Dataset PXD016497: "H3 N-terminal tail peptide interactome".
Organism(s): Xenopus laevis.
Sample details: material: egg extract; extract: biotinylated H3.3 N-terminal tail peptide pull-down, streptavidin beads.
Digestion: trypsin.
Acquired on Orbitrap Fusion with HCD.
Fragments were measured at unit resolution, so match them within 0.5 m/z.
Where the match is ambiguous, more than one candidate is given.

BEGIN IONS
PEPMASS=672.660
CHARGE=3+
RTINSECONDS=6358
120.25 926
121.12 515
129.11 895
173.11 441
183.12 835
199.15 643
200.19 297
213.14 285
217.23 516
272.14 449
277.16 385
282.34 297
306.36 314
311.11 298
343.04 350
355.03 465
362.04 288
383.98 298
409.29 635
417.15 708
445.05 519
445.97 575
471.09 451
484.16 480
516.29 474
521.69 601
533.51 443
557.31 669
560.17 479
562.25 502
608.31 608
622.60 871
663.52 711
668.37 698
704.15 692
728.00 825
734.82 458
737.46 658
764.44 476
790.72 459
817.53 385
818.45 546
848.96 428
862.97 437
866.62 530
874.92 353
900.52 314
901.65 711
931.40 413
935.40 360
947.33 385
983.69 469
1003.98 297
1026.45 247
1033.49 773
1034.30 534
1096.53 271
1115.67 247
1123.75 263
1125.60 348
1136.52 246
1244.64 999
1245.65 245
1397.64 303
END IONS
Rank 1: (-17.03)-QADFVQTPITDIFGGHMR
ID confidence: 90%
PTMs: cyclisation to pyroglutamate on the N-terminus; Chemical formula: C90H134N24O27S; Calculated mass: 2014.9571 Da; Bonds covered: 5 of 17; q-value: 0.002; Neutral mass: 2014.958 Da; Residues whose order the peaks leave open: Q1-A2, D3-T7, P8-I9, T10-D11, I12-F13, G14-R18
Peak annotations:
F immonium: 120.25
b2+: 183.12
y5+: 557.31
y11++: 622.60
y7+: 817.53
y9+: 1033.49
y9+ M+1: 1034.30